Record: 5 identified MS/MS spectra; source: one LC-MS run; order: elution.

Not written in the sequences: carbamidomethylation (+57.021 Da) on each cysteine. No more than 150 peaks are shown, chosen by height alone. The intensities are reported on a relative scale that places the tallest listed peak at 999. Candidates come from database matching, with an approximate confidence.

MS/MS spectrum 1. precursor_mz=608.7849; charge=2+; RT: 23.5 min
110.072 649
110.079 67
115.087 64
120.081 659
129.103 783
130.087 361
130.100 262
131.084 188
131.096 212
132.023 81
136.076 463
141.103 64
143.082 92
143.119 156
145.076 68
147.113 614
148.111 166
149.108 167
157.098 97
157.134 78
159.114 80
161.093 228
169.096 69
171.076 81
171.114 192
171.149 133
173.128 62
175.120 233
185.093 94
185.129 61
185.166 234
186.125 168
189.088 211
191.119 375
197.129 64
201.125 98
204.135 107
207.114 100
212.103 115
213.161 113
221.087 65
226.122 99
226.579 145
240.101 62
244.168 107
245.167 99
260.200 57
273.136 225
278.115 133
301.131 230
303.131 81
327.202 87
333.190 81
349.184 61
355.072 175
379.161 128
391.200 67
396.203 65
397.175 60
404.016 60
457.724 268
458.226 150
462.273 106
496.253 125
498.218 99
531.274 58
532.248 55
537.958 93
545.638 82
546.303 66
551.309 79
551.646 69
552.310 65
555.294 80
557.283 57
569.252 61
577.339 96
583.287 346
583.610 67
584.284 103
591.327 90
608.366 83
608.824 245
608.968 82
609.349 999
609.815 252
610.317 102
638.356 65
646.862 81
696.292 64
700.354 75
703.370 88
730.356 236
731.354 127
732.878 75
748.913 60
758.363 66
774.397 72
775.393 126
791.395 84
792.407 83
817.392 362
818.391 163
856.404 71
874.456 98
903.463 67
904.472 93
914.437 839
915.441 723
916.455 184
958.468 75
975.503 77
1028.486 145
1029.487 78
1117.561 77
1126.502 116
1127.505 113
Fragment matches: y1 +R 175.12, y3 +SA 333.19, y4 +Y 496.25, y5 +S 583.29, y6 +F 730.36, y7 +S 817.39, y8 +P 914.44, y8^2 457.72, y9 +N 1028.49, b2 +TS 189.09, b3 +N 303.13, b2-H2O 171.08, a2 161.09, immonium F 120.08, immonium Y 136.08, y8^2 isotope 458.23, y6 isotope 731.35, y7 isotope 818.39, y8 isotope 915.44, y9 isotope 1029.49
Sequence: TSNPSFSYSAR (prob. 99%)

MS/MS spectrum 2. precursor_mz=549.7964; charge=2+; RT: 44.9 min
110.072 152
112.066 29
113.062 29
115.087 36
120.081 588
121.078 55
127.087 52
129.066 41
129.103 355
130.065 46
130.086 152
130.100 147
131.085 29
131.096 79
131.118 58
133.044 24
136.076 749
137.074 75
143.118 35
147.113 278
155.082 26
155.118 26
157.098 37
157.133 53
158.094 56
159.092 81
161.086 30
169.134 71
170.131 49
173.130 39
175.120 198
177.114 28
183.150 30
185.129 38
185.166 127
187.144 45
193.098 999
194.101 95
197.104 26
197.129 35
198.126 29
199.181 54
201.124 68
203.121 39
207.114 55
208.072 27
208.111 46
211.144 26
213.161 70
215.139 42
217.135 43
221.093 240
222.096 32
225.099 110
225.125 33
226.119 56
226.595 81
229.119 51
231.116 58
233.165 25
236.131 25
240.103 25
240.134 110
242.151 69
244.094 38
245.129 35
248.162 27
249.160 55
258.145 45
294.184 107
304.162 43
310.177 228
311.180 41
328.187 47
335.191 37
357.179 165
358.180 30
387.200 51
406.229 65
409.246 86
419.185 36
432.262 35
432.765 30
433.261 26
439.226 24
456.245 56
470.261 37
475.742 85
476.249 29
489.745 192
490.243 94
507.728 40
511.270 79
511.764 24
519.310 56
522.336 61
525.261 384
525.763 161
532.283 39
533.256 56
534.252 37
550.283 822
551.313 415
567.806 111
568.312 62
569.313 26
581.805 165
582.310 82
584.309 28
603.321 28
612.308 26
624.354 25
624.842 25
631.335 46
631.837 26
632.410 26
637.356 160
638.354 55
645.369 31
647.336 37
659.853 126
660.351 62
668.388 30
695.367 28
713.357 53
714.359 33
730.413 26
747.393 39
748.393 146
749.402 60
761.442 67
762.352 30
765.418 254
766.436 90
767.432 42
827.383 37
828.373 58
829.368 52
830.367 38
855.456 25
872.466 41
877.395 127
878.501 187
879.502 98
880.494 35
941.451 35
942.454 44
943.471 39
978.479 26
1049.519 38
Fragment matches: y1 +K 147.11, y2 +Y 310.18, y3 +V 409.25, y4 +L 522.34, y5 +D 637.36, y6 +Q 765.42, y7 +L 878.50, b2 +GY 221.09, y1-H2O 129.10, y1-NH3 130.09, y6-NH3 748.39, a2 193.10, internal-DLV 328.19, internal-LQD 357.18, internal-QDLV 456.25, internal-LQDL 470.26, immonium Y 136.08, a2 isotope 194.10, b2 isotope 222.10, y2 isotope 311.18, internal-LQD isotope 358.18, y5 isotope 638.35, y6-NH3 isotope 749.40, y7 isotope 879.50
Sequence: GYLQDLVYK (prob. 99%)

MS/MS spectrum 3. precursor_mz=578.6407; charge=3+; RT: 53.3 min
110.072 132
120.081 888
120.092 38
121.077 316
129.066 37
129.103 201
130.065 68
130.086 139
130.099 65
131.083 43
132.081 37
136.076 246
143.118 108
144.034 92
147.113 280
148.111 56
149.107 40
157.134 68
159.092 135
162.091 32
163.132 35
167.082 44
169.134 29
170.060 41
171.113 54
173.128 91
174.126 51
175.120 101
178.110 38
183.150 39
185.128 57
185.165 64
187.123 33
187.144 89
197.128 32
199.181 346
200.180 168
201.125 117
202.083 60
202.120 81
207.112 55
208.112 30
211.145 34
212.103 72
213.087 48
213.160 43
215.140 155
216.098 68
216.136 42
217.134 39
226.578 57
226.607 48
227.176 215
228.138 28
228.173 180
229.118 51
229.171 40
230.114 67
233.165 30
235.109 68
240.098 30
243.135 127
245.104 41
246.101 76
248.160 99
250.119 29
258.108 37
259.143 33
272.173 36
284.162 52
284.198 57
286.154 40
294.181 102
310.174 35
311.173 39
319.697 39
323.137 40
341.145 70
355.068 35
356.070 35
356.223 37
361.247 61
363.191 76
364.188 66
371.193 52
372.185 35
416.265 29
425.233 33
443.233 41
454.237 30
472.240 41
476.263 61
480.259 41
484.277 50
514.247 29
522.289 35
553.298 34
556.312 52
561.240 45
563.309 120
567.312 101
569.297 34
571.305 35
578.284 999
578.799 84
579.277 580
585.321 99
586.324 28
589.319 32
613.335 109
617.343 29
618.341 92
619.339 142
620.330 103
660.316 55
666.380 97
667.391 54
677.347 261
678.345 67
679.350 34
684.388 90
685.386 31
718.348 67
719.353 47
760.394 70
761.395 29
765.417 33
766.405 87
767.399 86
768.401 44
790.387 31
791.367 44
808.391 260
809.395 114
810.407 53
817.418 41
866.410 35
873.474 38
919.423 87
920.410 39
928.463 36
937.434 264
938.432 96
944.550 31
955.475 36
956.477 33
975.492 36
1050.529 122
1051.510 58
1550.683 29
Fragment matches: y1 +K 147.11, y2 +T 248.16, y3 +L 361.25, y4 +D 476.26, y5 +S 563.31, y6 +N 677.35, y7 +M 808.39, y8 +E 937.43, y9 +I 1050.53, b2 +IL 227.18, b3 +E 356.22, b4 +Q 484.28, b5 +T 585.32, b6 +V 684.39, y1-H2O 129.10, y1-NH3 130.09, y6-NH3 660.32, y7-H2O 790.39, y7-NH3 791.37, y8-H2O 919.42, y8-NH3 920.41, b5-H2O 567.31, b6-H2O 666.38, a2 199.18, internal-LEQ 371.19, internal-LEQT 472.24, b5 isotope 586.32, y6 isotope 678.35, y6 2nd isotope 679.35, b6 isotope 685.39, y7 isotope 809.40, y8 isotope 938.43
Sequence: ILEQTVIEMNSDLTK (prob. 99%)

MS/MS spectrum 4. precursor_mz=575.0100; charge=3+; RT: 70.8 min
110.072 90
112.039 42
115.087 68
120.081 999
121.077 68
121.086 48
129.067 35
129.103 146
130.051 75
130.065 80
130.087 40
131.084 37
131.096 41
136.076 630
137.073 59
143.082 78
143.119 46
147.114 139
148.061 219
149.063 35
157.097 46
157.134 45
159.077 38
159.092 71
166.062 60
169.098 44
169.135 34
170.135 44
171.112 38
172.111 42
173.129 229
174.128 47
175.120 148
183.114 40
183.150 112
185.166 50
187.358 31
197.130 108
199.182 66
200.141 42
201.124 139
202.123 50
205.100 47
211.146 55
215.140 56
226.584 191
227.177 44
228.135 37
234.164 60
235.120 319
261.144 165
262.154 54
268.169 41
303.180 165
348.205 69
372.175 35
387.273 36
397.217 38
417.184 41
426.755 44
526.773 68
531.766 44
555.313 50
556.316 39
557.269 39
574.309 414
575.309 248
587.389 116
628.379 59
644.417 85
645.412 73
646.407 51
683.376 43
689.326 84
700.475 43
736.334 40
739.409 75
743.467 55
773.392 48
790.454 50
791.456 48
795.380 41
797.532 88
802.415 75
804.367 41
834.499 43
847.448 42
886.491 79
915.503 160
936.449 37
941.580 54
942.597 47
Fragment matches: y1 +R 175.12, y3 +VI 387.27, y5 +SI 587.39, y6 +L 700.48, y7 +P 797.53, y9 +GS 941.58, b2 +AA 143.08, b6 555.31, b7 +Q 683.38, a2 115.09
Sequence: AAVEALQVGSPLSIVIR (prob. 90%)

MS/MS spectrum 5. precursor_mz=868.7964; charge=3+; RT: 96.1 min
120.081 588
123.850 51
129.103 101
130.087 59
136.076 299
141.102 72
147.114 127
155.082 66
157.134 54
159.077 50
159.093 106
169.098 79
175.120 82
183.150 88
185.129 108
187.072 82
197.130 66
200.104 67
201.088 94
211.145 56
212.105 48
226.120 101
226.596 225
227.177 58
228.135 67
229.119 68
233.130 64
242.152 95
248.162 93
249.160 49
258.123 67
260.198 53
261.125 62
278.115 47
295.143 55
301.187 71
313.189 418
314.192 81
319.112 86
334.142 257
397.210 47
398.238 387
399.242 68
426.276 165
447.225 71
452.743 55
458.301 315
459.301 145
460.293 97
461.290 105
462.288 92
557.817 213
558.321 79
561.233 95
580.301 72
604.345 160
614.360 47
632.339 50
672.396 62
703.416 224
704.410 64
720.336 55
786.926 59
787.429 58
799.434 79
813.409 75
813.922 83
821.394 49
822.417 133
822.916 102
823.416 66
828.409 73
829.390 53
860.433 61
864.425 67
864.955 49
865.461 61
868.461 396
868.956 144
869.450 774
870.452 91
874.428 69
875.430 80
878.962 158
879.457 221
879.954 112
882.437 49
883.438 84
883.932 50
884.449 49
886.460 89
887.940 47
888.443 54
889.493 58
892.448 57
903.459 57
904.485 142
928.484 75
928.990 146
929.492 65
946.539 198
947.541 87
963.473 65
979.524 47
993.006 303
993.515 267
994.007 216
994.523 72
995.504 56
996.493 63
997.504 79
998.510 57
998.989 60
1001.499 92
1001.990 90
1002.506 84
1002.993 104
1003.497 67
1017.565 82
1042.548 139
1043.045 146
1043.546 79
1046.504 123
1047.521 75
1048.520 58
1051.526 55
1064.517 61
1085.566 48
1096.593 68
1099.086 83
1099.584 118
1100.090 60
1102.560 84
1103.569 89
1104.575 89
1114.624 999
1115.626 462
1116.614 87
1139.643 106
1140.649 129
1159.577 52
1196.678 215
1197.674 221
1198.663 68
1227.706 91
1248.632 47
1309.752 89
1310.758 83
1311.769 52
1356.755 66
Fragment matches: y1 +R 175.12, y6 604.35, y7 +V 703.42, y10 +GSV 946.54, y11 +A 1017.57, y12 +P 1114.62, y12^2 557.82, y13 +L 1227.71, y13^2 614.36, y14 +E 1356.76, b2 +DA 187.07, b3 +F 334.14, b4 +I 447.23, b6 +CL 720.34, b7 +T 821.39, b9 +AA 963.47, b10 +T 1064.52, b12 +LA 1248.63, b8-H2O 874.43, b10-H2O 1046.50, b11-H2O 1159.58, a2 159.08, internal-PAG 226.12, immonium F 120.08, y12^2 isotope 558.32, y10 isotope 947.54, y12 isotope 1115.63
Sequence: DAFICLTAATLAELPAGSVVGTASLR (prob. 99%)

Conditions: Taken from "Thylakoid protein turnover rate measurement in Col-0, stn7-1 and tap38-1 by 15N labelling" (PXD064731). Source organism: Arabidopsis thaliana. Recorded for this sample: strain: Col-0; genotype: wild type; treatment: 15N metabolic labelling. Digestion protease: trypsin. Which instrument and fragmentation? Orbitrap Exploris 240 and HCD.